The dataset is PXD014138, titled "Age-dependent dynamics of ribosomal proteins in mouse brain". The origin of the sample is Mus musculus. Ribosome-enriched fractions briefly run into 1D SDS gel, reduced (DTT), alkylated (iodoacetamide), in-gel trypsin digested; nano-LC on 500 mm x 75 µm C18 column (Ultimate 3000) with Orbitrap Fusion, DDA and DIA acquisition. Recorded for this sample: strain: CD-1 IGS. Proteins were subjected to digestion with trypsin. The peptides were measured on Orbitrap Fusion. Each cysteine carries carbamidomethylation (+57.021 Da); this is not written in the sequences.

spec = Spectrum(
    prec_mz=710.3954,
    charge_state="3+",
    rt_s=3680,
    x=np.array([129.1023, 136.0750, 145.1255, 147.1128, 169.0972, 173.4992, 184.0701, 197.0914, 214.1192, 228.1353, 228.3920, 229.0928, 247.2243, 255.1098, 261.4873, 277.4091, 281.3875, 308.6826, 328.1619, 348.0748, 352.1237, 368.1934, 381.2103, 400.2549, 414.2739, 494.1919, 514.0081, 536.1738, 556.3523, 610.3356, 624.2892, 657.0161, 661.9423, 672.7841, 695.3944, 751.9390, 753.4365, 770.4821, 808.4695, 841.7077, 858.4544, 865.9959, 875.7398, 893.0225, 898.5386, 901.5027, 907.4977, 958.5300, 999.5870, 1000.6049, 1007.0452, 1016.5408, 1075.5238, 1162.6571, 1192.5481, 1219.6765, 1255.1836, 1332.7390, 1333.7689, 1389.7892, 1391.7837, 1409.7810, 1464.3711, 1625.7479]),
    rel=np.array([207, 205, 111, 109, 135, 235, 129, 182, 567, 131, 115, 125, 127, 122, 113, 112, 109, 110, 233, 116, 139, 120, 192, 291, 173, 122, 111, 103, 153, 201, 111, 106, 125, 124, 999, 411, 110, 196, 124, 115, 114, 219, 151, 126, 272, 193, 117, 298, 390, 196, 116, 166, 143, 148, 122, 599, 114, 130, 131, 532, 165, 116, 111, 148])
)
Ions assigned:
* 147.1128 = y1 +K
* 400.2549 = y4 +PGV
* 556.3523 = y5 +R
* 770.4821 = y7 +TL
* 898.5386 = y8 +Q
* 999.5870 = y9 +T
* 1162.6571 = y10 +Y
* 1219.6765 = y11 +G
* 610.3356 = y11++
* 1332.7390 = y12 +L
* 1389.7892 = y13 +G
* 695.3944 = y13++
* 751.9390 = y14++ +I
* 808.4695 = y15++ +L
* 865.9959 = y16++ +S(fo)
* 901.5027 = y17++ +A
* 958.5300 = y18++ +N
* 214.1192 = b2 +VN
* 328.1619 = b3 +N
* 129.1023 = y1-H2O
* 1007.0452 = y19-NH3++
* 197.0914 = b2-NH3
* 228.1353 = internal-GLG
* 229.0928 = internal-NN
* 136.0750 = Y immonium
Suggested sequence: VNNAS(fo)LIGLGYTQTLRPGVK (prob. 90%)
Formula: C94H157N27O29 | Calculated monoisotopic mass: 2128.1641 Da | Precursor mass error: +0.1 ppm | Bonds covered: 15 of 19 | Protein: Non-selective voltage-gated ion channel VDAC3 (Vdac3, Q60931) | Residues: 237-256 | Taxon: Mus musculus | Residues whose order the peaks leave open: V1-N2, T14-L15, P17-V19